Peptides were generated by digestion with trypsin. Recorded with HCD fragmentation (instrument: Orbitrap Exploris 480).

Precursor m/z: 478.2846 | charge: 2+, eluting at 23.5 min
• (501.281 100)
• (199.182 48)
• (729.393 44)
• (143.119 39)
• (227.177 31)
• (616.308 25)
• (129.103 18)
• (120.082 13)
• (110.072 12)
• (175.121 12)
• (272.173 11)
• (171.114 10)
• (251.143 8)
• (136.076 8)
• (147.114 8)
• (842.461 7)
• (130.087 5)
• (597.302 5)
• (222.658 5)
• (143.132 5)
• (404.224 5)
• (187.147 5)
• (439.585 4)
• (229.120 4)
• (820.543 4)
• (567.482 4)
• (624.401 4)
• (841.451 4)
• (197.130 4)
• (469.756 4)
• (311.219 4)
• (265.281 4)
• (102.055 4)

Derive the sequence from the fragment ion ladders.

The precursor at m/z 478.2846, charge 2+, has a neutral mass of 954.555 Da.

Start at 19.018 (water plus a proton) and follow the y series from the C-terminus:
y1 175.121: +156.103 = R
y 404.224: +229.103 = possibly Q + T (order not shown)
y 501.281: +97.057 = P
y 616.308: +115.027 = D
y 729.393: +113.085 = L/I
y 842.461: +113.068 = L/I
Spacing between the final y ion and MH+: 113.10 = L/I

From these steps alone: LLLDP[229.103 Da]R. Any L could be I.

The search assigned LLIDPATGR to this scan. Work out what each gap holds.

229.103: ATG, 229.106 by calculation
The peptide's calculated mass is 954.550 Da.

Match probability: 0.99
Assignments:
175.121	y1 +R
404.224	y4 +ATG
501.281	y5 +P
251.143	y5++
616.308	y6 +D
729.393	y7 +I
842.461	y8 +L
227.177	b2 +LL
199.182	a2
229.120	internal-ID